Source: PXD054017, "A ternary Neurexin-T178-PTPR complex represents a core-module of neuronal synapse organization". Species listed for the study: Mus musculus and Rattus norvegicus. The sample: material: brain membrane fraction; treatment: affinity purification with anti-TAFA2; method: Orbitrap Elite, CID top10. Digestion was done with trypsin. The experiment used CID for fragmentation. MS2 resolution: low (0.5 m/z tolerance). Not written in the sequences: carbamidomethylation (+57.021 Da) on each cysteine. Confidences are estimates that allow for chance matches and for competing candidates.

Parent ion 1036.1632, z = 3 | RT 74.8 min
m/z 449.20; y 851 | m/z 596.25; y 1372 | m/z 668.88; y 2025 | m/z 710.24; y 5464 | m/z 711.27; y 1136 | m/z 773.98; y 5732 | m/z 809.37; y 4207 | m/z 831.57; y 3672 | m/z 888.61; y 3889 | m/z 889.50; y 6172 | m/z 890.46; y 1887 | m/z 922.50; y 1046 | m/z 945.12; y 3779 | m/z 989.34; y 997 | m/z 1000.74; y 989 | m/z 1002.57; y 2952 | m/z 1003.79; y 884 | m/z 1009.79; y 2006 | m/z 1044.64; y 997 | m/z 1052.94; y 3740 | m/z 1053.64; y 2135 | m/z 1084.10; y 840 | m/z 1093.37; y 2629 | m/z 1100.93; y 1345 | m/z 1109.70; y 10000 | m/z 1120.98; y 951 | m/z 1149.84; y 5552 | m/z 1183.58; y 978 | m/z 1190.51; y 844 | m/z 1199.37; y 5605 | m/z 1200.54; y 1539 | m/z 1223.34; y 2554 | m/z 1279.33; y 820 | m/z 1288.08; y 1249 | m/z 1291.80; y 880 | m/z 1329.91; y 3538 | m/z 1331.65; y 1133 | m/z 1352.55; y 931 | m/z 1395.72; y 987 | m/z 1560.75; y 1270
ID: [+27.9949]-IFDEENILSELNDPLREEIVNFNCR
Certainty: probable
Theoretical neutral mass: 3105.4713 Da; Error: -1.1 ppm; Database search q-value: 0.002
Peak annotations:
449.20: y3
596.25: y4
668.88: y10++
710.24: y5
711.27: y5 13C
773.98: y12++
809.37: y6
831.57: y13++
888.61: y14++
889.50: b7
890.46: b7 13C
922.50: y7
945.12: y15++
989.34: y24+++
1000.74: y16-H2O++
1002.57: b8
1009.79: y16++
1052.94: y17++
1084.10: b18-H2O++
1093.37: b18++
1109.70: y18++
1149.84: b19++
1199.37: b20++
1223.34: y20++
1288.08: y21++
1329.91: b22++
1331.65: b11
1352.55: y22++
1560.75: b13